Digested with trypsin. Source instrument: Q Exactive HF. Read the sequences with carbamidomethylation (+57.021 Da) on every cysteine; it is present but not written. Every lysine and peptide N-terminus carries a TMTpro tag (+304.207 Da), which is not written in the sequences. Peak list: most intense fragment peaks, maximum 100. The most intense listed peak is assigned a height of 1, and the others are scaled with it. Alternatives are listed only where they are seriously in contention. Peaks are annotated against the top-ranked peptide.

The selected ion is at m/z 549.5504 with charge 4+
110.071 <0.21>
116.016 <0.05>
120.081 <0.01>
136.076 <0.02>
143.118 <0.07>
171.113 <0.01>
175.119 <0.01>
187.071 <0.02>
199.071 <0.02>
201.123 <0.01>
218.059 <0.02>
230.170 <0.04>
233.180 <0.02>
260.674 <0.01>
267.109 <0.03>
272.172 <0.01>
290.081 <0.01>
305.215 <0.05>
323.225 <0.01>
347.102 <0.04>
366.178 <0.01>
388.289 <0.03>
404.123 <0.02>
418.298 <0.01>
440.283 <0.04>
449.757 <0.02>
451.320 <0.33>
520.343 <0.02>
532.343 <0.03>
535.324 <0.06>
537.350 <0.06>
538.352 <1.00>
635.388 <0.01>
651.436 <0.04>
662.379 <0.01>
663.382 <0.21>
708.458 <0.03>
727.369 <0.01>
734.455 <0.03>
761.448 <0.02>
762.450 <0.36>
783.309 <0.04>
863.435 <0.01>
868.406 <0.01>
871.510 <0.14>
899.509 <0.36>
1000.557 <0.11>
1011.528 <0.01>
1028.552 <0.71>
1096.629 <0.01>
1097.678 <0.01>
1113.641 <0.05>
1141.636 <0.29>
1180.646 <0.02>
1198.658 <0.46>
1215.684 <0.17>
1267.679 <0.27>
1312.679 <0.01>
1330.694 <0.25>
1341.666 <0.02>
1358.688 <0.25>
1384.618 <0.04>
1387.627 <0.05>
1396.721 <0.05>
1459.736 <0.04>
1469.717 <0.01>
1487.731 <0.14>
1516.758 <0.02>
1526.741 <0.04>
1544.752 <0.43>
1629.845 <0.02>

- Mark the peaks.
  - y1, 451.320
- y2, 538.352
- y3, 651.436
- y4, 708.458
- b2, 535.324
- b3, 663.382
- b4, 762.450
- b5, 899.509
- b6, 1028.552
- b7, 1141.636
- b8, 1198.658
- b9, 1358.688
- b10, 1487.731
- b11, 1544.752
- y2-H2O, 520.343
- y2-H2O++, 260.674
- b6-NH3, 1011.528
- b8-H2O, 1180.646
- b9-NH3, 1341.666
- b10-H2O, 1469.717
- b11-H2O, 1526.741
- a3, 635.388
- a4, 734.455
- a5, 871.510
- a6, 1000.557
- a7, 1113.641
- a9, 1330.694
- a10, 1459.736
- a11, 1516.758
- LG-CO internal, 143.118
- LG internal, 171.113
- EG internal, 187.071
- IS internal, 201.123
- GC internal, 218.059
- HE internal, 267.109
- CE internal, 290.081
- GCE internal, 347.102
- VHE internal, 366.178
- GCEG internal, 404.123
- Imm-H, 110.071
- whole tag, 305.215

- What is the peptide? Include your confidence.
  MVQVHELGCEGISK (confidence 0.99)

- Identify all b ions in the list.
  b2, b3, b4, b5, b6, b7, b8, b9, b10 and b11.

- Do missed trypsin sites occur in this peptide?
  No missed cleavages.

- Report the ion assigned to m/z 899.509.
  m/z 899.509 is identified as b5, representing the first 5 residues (MVQVH), charge 1+.